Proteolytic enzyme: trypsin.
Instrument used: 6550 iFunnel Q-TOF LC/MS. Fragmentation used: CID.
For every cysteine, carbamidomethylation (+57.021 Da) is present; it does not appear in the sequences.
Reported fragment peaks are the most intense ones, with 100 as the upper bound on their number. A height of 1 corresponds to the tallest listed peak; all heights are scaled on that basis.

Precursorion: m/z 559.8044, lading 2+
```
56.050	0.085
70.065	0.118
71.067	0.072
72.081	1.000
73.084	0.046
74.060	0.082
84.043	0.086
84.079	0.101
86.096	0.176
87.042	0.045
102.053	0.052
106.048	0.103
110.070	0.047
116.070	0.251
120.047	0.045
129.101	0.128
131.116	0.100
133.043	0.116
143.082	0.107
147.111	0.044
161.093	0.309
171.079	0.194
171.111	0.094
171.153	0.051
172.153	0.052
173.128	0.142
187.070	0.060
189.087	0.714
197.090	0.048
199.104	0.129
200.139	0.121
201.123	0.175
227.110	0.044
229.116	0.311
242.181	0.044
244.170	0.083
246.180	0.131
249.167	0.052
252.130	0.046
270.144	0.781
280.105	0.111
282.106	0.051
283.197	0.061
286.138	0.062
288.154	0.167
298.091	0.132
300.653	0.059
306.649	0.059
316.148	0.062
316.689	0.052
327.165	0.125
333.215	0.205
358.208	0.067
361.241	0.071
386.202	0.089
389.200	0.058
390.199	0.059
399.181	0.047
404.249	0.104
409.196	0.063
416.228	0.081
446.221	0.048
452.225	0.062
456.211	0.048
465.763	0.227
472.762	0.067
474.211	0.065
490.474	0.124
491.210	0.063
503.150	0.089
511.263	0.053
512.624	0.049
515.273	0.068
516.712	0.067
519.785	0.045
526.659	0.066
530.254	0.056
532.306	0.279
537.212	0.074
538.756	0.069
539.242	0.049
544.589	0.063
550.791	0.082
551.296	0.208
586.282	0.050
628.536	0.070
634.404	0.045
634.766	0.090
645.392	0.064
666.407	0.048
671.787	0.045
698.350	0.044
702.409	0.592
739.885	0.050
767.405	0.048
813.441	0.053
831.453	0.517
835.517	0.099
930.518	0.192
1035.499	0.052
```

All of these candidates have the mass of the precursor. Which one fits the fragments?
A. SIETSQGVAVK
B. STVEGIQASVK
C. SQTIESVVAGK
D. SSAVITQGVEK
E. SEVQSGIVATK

Option B: STVEGIQASVK.

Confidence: almost certain
Annotated peaks:
72.081	immonium V
73.084	immonium V M+1
74.060	immonium T
84.043	immonium E-H2O
84.079	immonium K-NH3
86.096	immonium L/I
102.053	immonium E
129.101	y(1)-H2O+
147.111	y(1)+
161.093	a(2)+
171.079	b(2)-H2O+
171.111	GI internal
173.128	TV-CO internal
187.070	EG internal
189.087	b(2)+
201.123	TV internal
229.116	VE internal
246.180	y(2)+
270.144	b(3)-H2O+
286.138	VEG internal
288.154	b(3)+
333.215	y(3)+
386.202	QASV internal
399.181	b(4)-H2O+
404.249	y(4)+
416.228	y(8)++
446.221	a(5)+
456.211	b(5)-H2O+
465.763	y(9)++
474.211	b(5)+
515.273	y(5)-NH3+
532.306	y(5)+
550.791	precursor-H2O++
551.296	precursor-NH3++
645.392	y(6)+
702.409	y(7)+
813.441	y(8)-H2O+
831.453	y(8)+
930.518	y(9)+